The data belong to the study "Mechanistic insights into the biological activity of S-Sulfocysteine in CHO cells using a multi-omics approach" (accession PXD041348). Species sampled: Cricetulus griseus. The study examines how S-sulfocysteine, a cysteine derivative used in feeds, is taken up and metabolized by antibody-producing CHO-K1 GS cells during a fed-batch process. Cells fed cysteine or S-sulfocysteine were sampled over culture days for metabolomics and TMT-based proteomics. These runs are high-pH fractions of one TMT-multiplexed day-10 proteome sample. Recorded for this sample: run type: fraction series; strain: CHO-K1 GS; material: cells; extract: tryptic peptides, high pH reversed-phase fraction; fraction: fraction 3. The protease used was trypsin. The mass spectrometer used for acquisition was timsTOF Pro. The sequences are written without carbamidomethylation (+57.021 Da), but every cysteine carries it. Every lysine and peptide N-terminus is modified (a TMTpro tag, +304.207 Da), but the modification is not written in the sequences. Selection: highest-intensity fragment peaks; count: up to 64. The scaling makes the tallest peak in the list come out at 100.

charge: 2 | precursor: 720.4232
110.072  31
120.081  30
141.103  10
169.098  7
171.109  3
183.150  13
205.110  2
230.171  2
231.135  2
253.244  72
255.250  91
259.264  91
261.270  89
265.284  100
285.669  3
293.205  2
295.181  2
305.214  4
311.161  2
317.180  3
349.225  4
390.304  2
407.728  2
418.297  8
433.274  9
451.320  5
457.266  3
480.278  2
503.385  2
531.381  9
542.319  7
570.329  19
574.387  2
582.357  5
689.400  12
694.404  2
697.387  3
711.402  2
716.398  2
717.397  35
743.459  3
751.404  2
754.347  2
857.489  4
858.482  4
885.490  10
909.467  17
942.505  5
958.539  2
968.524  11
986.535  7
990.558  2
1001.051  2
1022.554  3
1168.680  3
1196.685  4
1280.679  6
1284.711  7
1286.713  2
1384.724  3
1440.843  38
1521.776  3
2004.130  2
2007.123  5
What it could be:
1) LLPDDMK, probability 0.90
Modified residues: only the fixed ones; Elemental formula: C52[13C]14H112N10[15N]4O18S; Intensity explained: 8%; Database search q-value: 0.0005; Protein: Long-chain-fatty-acid--CoA ligase (Acsl5, A0A8C2MK35); Organism: Cricetulus griseus; Observed mass: 1438.832 Da
Peak identities:
mz,ion
451.320,y1 +K
582.357,y2 +M
697.387,y3 +D
909.467,y5 +PD
1022.554,y6 +L
418.297,b1 +L
531.381,b2 +L
743.459,b4 +PD
858.482,b5 +D
390.304,a1
503.385,a2
305.214,cleaved tag